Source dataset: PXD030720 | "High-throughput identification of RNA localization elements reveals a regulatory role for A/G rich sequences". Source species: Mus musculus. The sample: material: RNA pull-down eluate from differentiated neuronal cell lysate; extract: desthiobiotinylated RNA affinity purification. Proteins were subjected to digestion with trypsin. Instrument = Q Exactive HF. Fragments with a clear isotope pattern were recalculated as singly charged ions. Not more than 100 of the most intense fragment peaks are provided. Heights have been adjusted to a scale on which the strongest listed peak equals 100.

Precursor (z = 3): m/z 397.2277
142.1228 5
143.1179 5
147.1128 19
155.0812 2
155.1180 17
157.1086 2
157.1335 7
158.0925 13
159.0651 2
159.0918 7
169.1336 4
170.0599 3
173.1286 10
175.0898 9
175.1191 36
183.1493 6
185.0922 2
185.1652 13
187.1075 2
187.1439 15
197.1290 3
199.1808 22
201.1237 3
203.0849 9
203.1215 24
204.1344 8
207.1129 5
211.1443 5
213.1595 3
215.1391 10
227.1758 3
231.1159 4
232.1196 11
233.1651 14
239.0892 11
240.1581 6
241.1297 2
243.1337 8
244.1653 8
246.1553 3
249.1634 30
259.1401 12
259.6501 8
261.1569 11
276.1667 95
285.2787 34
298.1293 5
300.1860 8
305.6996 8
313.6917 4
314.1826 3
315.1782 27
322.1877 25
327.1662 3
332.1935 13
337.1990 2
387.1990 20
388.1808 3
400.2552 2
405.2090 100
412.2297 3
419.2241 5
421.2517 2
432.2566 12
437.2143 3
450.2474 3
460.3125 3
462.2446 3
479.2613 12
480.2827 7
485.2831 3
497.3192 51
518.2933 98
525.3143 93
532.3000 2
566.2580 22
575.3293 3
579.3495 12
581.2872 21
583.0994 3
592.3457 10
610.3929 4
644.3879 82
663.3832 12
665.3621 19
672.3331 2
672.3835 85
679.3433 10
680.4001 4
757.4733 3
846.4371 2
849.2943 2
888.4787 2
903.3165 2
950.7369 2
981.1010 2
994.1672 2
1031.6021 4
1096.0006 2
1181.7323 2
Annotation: 157.1086 y1-H2O, 158.0925 b3++, 175.1191 y1, 183.1493 internal PL-CO, 211.1443 internal PL, 215.1391 internal LE-CO, 243.1337 internal LE, 259.1401 y2-NH3, 259.6501 y4++, 276.1667 y2, 315.1782 b3, 387.1990 y3-H2O, 388.1808 y3-NH3, 405.2090 y3, 412.2297 b4, 497.3192 a5, 518.2933 y4, 525.3143 b5, 644.3879 a6, 665.3621 y5, 672.3835 b6, 1031.6021 y8
Shortlist:
1. GTRPLFLETR (prob. 0.99)
Modifications: none | Chemical formula: C53H88N16O15 | Calculated mass: 1188.6615 Da | Mass error: -0.2 ppm | Share of listed intensity explained: 57% | Backbone bonds with an ion: 8 of 9 | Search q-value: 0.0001 | Order taken from the database: G1-T2